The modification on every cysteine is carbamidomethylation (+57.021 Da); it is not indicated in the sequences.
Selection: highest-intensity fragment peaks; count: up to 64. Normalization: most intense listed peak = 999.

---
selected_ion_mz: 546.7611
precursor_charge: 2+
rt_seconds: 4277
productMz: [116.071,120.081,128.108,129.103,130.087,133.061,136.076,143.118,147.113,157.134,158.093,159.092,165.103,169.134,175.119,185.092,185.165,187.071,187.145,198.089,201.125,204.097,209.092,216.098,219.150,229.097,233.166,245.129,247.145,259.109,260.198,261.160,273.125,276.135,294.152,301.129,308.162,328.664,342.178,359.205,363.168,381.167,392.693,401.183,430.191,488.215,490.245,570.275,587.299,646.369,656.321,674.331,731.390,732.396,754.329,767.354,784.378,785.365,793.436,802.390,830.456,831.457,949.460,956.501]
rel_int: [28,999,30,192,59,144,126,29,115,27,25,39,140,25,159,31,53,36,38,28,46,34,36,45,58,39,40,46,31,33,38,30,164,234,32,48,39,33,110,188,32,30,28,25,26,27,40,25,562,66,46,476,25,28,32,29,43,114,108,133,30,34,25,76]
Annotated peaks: 175.119 y1 +R | 359.205 y3 +PS | 490.245 y4 +M | 587.299 y5 +P | 294.152 y5(2+) | 674.331 y6 +S | 802.390 y7 +Q | 949.460 y8 +F | 158.093 y1-17 | 342.178 y3-17 | 570.275 y5-17 | 656.321 y6-18 | 328.664 y6-18(2+) | 784.378 y7-18 | 785.365 y7-17 | 392.693 y7-18(2+) | 273.125 b2-18 | 401.183 b3-18 | 488.215 b4-18 | 116.071 a1 | 185.092 int SP | 198.089 int QS-18 | 216.098 int QS | 276.135 int FQ | 363.168 int FQS | 120.081 immonium F
Peptide call: (+42.01)-TFQSPMPSR [0.99]
Chemical formula: C47H73N13O15S; Precursor error: +0.6 ppm; Intensity explained: 64%; Measured neutral mass: 1091.508 Da; Stretches of unproven order: P7-S8

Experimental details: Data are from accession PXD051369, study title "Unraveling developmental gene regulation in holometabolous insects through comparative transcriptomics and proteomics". The sample analysed here came from Bombyx mori. Experimental condition: material: whole animal; time: pupa, day 3 post-pupation; stage: pupa. Proteins were proteolysed with trypsin. Note that the data were acquired on Orbitrap Exploris 480 with HCD fragmentation.